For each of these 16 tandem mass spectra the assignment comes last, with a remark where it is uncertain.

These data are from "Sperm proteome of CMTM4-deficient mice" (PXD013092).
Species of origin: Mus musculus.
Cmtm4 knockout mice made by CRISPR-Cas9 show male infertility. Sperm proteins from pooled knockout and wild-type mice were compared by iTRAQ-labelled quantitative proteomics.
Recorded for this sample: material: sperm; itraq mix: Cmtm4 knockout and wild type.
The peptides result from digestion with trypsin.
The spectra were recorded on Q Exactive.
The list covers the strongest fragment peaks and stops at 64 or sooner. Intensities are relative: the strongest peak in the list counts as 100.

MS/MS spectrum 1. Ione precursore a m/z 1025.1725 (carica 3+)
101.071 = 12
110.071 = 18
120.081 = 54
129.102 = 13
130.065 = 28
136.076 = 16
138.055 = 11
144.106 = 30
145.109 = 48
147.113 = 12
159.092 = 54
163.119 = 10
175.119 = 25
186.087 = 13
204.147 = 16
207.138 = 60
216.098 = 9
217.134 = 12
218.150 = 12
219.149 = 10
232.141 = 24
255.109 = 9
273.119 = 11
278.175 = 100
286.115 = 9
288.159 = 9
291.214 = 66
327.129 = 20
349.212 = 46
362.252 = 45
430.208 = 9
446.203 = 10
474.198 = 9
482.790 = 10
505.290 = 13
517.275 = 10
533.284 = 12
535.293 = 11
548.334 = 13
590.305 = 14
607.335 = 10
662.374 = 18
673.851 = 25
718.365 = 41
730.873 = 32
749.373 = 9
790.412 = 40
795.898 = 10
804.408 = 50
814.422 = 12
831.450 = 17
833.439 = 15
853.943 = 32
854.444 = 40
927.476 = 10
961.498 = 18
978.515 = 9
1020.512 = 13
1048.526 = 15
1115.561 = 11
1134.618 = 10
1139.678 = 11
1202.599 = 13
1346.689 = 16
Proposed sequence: no reliable match

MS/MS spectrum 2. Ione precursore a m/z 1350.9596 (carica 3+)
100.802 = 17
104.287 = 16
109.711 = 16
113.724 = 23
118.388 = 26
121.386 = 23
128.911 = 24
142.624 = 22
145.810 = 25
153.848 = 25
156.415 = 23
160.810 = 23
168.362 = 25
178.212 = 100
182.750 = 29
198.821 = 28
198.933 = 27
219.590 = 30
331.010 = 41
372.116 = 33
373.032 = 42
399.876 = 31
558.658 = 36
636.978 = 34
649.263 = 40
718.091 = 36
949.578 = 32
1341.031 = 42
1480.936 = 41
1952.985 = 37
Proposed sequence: no peptide assigned

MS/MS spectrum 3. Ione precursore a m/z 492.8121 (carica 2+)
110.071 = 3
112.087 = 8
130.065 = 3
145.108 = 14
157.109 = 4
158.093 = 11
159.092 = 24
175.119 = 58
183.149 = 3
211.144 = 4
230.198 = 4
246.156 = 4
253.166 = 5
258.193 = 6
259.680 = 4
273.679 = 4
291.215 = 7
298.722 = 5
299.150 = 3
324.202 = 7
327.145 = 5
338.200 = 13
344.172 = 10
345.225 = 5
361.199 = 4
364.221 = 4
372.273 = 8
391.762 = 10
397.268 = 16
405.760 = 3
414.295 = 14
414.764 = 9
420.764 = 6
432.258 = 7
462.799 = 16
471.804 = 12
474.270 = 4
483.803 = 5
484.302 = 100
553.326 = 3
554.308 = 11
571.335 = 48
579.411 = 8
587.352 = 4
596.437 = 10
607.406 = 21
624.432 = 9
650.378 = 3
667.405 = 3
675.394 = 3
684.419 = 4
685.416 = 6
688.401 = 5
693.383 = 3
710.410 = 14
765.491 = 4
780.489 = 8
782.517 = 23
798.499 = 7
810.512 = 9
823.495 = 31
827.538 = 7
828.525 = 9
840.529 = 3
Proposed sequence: none found

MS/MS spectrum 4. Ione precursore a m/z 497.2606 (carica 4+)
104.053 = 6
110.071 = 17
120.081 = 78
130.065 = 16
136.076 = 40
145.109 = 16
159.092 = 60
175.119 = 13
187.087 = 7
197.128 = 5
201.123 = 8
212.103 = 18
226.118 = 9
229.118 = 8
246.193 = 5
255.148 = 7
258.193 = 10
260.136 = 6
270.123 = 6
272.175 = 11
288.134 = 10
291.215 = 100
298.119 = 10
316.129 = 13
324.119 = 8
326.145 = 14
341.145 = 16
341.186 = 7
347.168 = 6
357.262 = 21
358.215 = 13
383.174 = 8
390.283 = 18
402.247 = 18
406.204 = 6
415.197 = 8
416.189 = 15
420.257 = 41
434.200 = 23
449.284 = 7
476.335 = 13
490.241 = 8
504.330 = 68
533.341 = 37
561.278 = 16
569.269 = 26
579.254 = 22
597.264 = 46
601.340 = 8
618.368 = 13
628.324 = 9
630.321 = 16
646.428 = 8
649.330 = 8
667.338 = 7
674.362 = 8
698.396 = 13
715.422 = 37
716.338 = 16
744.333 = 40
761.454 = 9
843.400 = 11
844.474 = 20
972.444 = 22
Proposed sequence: no confident match

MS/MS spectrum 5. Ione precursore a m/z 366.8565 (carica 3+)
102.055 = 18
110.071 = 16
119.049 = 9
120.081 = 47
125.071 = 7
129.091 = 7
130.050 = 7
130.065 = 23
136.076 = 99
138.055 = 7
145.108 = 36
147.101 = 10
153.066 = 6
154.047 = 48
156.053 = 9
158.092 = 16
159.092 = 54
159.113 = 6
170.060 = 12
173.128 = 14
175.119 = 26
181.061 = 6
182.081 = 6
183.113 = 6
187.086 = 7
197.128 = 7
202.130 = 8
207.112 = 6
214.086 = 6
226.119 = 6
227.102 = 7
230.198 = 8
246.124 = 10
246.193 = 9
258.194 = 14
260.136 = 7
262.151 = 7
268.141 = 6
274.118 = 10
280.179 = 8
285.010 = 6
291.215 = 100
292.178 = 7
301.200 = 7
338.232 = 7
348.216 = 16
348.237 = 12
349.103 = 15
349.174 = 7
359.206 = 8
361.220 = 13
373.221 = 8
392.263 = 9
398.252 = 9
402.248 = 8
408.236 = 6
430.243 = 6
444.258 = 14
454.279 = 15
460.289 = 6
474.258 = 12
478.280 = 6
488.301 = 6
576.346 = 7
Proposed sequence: unassigned

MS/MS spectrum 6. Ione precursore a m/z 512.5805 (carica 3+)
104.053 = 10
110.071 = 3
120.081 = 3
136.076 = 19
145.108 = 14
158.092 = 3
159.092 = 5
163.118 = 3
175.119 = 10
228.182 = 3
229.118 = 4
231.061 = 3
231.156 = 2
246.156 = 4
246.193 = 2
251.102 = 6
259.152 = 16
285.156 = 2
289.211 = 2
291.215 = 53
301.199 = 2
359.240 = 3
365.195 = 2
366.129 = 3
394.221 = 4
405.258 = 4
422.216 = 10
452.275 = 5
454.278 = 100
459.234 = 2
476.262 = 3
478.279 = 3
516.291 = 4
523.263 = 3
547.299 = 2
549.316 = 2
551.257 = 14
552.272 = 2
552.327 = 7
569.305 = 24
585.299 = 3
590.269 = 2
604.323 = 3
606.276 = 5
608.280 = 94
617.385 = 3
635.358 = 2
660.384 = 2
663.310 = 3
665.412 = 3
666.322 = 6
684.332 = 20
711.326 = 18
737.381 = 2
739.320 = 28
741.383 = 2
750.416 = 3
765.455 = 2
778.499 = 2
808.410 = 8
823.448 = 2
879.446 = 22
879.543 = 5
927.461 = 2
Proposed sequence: not identified

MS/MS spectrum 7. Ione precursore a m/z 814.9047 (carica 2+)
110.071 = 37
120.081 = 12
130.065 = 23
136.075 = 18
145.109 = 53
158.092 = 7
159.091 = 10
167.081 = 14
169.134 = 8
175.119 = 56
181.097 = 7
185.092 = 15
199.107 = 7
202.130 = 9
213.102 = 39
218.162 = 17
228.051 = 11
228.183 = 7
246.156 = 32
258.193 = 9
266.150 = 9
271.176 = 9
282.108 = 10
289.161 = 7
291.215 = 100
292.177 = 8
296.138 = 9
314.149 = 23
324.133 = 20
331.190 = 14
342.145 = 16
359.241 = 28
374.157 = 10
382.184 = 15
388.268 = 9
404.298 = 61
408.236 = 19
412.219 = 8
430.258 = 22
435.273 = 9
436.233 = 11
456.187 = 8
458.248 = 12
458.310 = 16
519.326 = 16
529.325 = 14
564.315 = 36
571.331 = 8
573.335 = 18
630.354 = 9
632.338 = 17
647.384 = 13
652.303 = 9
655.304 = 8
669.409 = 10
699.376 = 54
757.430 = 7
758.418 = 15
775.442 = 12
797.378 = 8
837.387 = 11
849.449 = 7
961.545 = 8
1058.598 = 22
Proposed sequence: unassigned

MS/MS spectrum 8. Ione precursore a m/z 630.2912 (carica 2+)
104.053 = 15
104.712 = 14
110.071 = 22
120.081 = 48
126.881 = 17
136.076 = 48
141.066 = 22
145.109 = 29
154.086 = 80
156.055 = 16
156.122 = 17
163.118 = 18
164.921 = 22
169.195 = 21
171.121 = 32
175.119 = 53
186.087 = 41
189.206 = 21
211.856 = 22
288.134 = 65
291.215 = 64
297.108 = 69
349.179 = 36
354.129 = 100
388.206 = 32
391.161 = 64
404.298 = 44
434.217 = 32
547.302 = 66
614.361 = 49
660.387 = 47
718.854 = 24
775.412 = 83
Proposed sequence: not identified

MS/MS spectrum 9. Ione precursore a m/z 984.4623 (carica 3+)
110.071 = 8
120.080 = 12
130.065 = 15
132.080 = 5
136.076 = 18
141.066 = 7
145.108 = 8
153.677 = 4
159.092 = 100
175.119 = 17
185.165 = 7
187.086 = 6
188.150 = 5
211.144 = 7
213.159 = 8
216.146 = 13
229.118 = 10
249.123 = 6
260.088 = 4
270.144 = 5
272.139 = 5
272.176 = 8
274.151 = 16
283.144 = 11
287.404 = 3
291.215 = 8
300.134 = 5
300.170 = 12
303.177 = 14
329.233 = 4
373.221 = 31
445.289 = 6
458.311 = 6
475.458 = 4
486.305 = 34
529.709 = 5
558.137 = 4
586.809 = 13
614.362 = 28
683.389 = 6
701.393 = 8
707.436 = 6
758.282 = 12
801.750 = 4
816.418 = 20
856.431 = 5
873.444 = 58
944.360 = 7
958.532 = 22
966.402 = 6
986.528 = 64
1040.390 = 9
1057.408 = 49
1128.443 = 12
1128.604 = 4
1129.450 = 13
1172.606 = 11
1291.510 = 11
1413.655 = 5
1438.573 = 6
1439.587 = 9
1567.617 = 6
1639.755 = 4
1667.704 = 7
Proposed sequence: none found

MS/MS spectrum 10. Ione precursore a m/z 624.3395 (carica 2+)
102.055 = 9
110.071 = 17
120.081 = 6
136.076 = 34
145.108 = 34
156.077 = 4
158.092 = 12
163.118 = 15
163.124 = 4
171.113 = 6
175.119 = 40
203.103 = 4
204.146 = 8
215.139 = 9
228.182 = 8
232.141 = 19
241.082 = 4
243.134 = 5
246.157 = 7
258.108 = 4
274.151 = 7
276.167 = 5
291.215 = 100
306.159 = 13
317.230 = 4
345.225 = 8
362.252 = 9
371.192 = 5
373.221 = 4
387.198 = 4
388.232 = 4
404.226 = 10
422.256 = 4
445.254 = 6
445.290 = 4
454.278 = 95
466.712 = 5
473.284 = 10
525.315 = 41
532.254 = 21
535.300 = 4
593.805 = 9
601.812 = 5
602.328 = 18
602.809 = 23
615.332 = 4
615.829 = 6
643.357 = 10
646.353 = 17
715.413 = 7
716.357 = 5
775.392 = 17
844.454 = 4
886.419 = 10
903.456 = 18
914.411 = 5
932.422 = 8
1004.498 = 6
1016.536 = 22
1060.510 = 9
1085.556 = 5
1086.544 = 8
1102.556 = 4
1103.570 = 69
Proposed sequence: (+144.10)-SLQELEQTR, near certain
Backbone bonds with an ion: 8 of 8 | Source protein: Required for excision 1-B domain-containing protein (Rex1bd, Q9CYZ6)
Annotation:
m/z 102.055: Imm-E
m/z 145.108: cleaved tag
m/z 158.092: y1-NH3
m/z 175.119: y1
m/z 204.146: a1
m/z 232.141: b1
m/z 276.167: y2
m/z 317.230: a2
m/z 345.225: b2
m/z 371.192: internal-LQE
m/z 387.198: y3-NH3
m/z 404.226: y3
m/z 445.290: a3
m/z 473.284: b3
m/z 602.328: b4
m/z 615.332: prec-H2O++
m/z 615.829: prec-NH3++
m/z 646.353: y5
m/z 715.413: b5
m/z 775.392: y6
m/z 844.454: b6
m/z 886.419: y7-NH3
m/z 903.456: y7
m/z 1016.536: y8

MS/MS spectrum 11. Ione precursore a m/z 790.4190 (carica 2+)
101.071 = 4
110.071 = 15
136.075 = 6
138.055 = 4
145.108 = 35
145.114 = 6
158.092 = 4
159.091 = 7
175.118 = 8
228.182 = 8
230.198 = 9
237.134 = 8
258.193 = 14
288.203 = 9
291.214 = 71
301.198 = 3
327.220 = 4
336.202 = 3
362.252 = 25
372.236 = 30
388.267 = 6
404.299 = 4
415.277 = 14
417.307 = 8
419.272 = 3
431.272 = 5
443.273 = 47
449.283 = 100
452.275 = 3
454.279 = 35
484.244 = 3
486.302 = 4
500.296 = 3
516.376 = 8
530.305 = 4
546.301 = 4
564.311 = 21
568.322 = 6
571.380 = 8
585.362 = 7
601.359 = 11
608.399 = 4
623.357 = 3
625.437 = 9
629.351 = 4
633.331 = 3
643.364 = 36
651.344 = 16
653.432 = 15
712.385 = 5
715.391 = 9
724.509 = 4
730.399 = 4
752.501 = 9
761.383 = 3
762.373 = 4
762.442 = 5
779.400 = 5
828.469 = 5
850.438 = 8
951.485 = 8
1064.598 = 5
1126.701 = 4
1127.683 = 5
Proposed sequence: unassigned

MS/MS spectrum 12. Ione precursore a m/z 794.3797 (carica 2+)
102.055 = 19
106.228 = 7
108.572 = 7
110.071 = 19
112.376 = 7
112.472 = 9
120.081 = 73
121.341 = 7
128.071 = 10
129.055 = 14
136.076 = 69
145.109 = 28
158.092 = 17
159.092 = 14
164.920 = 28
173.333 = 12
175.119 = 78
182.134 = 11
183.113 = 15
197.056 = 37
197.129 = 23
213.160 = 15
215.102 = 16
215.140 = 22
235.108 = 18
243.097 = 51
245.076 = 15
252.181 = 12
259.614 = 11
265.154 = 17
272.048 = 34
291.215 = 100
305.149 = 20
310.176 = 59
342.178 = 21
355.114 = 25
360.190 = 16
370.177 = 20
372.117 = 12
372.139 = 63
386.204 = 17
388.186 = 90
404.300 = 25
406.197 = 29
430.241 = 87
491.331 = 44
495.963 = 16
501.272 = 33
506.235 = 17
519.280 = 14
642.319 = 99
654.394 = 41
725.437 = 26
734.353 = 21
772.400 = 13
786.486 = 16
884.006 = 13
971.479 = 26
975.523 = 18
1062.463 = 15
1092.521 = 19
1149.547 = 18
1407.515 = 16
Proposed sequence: no confident match

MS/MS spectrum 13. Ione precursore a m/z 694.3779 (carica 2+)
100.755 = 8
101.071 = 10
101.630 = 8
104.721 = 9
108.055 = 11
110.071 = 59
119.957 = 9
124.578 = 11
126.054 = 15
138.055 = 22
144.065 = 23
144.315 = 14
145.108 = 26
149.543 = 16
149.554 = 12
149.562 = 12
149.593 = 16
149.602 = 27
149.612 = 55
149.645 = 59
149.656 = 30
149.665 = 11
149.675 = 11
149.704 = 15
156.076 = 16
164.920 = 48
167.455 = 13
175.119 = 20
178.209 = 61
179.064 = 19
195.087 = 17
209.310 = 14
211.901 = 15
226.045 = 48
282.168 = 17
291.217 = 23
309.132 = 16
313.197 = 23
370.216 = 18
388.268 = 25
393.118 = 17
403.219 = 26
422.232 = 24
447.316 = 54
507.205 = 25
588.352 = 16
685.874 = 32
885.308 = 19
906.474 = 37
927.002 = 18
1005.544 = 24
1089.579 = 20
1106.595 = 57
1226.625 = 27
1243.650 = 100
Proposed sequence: (+144.10)-HTVSQEDRK(+144.10), likely
Annotation:
m/z 101.071: Imm-Q
m/z 110.071: Imm-H
m/z 145.108: cleaved tag
m/z 282.168: b1
m/z 291.217: y1
m/z 447.316: y2
m/z 906.474: y6
m/z 1005.544: y7
m/z 1106.595: y8

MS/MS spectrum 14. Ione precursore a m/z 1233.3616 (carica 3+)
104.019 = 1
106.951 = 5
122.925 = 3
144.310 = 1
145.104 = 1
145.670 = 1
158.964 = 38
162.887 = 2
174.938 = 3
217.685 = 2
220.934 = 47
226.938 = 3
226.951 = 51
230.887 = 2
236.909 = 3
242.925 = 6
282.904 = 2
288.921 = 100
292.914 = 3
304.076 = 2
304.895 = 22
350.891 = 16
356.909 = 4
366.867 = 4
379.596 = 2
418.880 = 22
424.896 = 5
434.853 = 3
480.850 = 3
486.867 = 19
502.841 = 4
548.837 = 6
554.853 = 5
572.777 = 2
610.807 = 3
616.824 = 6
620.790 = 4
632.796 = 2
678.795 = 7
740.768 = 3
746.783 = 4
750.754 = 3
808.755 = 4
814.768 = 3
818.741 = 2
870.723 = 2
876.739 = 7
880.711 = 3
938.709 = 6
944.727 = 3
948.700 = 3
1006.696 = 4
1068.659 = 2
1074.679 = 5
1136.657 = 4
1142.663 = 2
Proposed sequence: unknown

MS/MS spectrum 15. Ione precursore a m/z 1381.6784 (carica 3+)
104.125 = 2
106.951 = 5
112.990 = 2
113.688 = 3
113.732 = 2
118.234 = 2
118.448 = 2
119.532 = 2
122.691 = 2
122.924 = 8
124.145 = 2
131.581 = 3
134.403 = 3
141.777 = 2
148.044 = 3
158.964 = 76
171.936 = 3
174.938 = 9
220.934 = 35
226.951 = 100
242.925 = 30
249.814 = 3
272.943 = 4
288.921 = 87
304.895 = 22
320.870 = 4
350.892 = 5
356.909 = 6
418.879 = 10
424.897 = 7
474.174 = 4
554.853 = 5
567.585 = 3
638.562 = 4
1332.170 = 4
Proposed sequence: no peptide assigned

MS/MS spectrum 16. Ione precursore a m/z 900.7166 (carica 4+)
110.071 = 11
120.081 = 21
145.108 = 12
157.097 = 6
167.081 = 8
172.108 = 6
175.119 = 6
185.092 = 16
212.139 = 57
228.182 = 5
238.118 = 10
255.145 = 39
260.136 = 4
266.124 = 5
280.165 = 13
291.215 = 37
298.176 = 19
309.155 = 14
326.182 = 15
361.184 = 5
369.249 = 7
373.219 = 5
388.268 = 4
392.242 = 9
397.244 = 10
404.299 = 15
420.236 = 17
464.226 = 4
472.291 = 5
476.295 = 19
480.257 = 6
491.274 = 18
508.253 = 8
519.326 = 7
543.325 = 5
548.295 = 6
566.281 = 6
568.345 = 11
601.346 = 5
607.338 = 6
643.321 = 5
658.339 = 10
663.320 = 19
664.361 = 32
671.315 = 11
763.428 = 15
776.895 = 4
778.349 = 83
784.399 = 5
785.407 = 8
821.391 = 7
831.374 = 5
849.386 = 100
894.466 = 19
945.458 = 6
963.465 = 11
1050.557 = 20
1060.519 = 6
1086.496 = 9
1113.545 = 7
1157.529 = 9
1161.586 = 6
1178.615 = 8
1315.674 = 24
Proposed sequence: not identified